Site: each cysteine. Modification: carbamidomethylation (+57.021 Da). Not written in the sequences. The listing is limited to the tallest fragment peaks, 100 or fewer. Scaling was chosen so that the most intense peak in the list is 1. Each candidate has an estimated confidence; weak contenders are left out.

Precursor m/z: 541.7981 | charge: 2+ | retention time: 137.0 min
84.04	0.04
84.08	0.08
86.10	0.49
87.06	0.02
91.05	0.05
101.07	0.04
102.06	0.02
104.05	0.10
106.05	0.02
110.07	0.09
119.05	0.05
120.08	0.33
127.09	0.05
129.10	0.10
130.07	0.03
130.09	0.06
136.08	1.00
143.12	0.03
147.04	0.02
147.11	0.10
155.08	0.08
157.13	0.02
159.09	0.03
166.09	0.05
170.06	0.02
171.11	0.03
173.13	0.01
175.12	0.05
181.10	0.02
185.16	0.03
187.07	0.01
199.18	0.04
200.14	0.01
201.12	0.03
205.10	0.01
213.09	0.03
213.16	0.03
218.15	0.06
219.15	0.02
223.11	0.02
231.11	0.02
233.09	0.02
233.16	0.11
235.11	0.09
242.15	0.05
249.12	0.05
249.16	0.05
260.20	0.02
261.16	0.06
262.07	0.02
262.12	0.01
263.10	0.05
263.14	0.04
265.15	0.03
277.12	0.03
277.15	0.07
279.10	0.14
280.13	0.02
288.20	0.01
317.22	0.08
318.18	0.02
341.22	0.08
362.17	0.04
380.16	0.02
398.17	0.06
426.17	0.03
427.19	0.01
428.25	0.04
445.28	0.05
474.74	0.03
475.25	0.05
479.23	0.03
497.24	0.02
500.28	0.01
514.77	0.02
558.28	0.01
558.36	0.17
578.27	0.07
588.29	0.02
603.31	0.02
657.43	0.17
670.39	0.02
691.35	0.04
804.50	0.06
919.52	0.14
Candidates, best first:
- YN[Deamidated]FVLQVAK (confident)
Modified residues: deamidation on N2; Explained intensity: 68%; Bonds covered: 8 of 8; Species: Homo sapiens; Precursor neutral mass: 1081.582 Da
Fragment assignments: y1 +K 147.11; y2 +A 218.15; y3 +V 317.22; y4 +Q 445.28; y5 +L 558.36; y6 +V 657.43; y7 +F 804.50; y8 +N[Deamidated] 919.52; b2 +YN[Deamidated] 279.10; b3 +F 426.17; y1-H2O 129.10; y1-NH3 130.09; y2-H2O 200.14; y2-NH3 201.12; y4-NH3 428.25; b2-NH3 262.07; a3 398.17; int(VA-CO) 143.12; int(VA) 171.11; int(VL-CO) 185.16; int(VL) 213.16; int(N[Deamidated]F-CO) 235.11; int(LQ) 242.15; int(N[Deamidated]F) 263.10; int(VLQ) 341.22; int(N[Deamidated]FV) 362.17; int(N[Deamidated]FVL) 475.25; imm(Q-NH3) 84.04; imm(K-NH3) 84.08; imm(L/I) 86.10; imm(Q) 101.07; imm(F) 120.08; imm(Y) 136.08

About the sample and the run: Organism: Homo sapiens. Conditions of this sample: material: peripheral blood mononuclear cell nuclear extract; treatment: none (nuclear proteome); extract: nuclear extract, FASP digest; method: label-free, SAX fractionation; fraction: SAX pH 6. Proteolysis was carried out with trypsin. The technique used to fragment the peptides was HCD.